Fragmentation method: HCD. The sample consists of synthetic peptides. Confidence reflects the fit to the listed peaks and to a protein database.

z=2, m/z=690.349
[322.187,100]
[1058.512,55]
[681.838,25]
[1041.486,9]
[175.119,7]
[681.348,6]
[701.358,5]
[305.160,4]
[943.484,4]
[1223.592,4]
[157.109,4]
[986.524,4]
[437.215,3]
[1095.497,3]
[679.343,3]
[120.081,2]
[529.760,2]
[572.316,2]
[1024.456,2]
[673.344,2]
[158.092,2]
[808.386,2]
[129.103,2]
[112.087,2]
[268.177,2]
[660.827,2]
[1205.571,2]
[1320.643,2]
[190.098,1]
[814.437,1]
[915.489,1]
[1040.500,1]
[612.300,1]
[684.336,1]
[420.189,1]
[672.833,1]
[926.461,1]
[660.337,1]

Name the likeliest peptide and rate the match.
RKASEEIEDFR
Reliability: very high, 99%

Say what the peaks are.
112.087 is imm(R-NH3), 120.081 is imm(F), 157.109 is y1-H2O, 158.092 is y1-NH3, 175.119 is y1, 268.177 is b2-NH3, 305.160 is y2-NH3, 322.187 is y2, 420.189 is y3-NH3, 437.215 is y3, 529.760 is b9²⁺, 572.316 is b5, 612.300 is y10²⁺, 679.343 is y5, 681.348 is p-H2O²⁺, 681.838 is p-NH3²⁺, 684.336 is b6-NH3, 701.358 is b6, 808.386 is y6, 814.437 is b7, 915.489 is a8, 926.461 is b8-NH3, 943.484 is b8, 1024.456 is y8, 1040.500 is b9-H2O, 1041.486 is b9-NH3, 1058.512 is b9, 1095.497 is y9, 1205.571 is b10, 1223.592 is y10

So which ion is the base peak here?
The peak at m/z 322.187 is y2: the last 2 residues (FR), charge 1+.